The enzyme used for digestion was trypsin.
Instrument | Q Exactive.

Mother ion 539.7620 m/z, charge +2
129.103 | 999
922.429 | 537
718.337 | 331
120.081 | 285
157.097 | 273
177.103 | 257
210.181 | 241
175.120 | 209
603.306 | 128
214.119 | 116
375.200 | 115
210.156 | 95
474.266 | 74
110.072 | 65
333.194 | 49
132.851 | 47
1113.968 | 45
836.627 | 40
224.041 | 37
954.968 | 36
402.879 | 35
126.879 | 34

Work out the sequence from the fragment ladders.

Precursor: m/z 539.7620; charge: 2+; neutral mass: 1077.509 Da.

y series read C-terminus first; origin at water plus a proton (19.018):
y1 175.120: +156.102 = R
y3 375.200: +200.080 = a gap (could be A + E, or C + P, in either order)
y4 474.266: +99.066 = V
y5 603.306: +129.040 = E
y6 718.337: +115.031 = D
y8 922.429: +204.092 = a gap (could be F + G, in either order)
Final y -> MH+: 156.09 = a gap (could be R, or G + V, in either order)

b-ion series, N-terminus onward, starting at 1.007 (a proton):
b ion 157.097: +156.090 = a gap (could be R, or G + V, in either order)
b ion 214.119: +57.022 = G

Between the cleavages of b 214.119 and y 718.337, by the precursor mass: 147.07 = F

What the steps support is [gap 156.090]GFDEV[gap 200.080]R; they leave the rest open.

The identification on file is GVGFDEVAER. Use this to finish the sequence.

156.090: GV, 156.090 by calculation
200.080: AE, 200.080 by calculation
Whole peptide: calculated 1077.509 Da, measured 1077.509.

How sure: 99%
Labelled peaks: 129.103 (a2), 922.429 (y8), 718.337 (y6), 120.081 (immonium F), 157.097 (b2), 175.120 (y1), 603.306 (y5), 214.119 (b3), 375.200 (y3), 474.266 (y4)